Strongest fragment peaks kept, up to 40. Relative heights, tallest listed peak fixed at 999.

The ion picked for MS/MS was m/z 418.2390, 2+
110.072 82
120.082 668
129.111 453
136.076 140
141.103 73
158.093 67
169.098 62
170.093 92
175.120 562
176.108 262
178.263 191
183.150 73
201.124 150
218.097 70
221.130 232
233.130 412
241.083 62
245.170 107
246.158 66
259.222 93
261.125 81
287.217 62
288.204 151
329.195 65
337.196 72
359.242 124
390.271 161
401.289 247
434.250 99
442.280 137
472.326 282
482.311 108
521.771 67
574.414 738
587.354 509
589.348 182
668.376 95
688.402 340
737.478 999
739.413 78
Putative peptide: FTDILAR
Confidence: 95%
Alternatives: FDTALLR 5%
Different peptides fit this precursor.
Mods: none | Elemental formula: C38H62N10O11 | Share of listed intensity explained: 33% | Protein: Probable transcriptional regulator protein, IclR family (RHE_CH00856, Q2KBW9) | Protein positions: 35-41 | Measured neutral mass: 834.463 Da | Order not fixed by the main ion series: none
Peak labels for the leading candidate:
120.082,F immonium
158.093,y1-17
175.120,y1
221.130,a2
246.158,y2
359.242,y3
472.326,y4
587.354,y5
688.402,y6

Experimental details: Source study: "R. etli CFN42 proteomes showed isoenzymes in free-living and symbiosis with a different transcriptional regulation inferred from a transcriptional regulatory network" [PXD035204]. Source organism: Rhizobium etli CFN 42. Cells lysed in urea/CHAPS, reduced, alkylated with IAA, ethanol-precipitated, lysines chemically acetylated, trypsin-digested, SDC removed; nano-LC-MS/MS on Orbitrap, MaxQuant label-free identification. Sample details: strain: CFN42; material: bacteroids from root nodules; setting: symbiosis with Phaseolus vulgaris; time: 18 days post-inoculation. Proteolysis: trypsin. MS/MS on LTQ, fragmentation by HCD.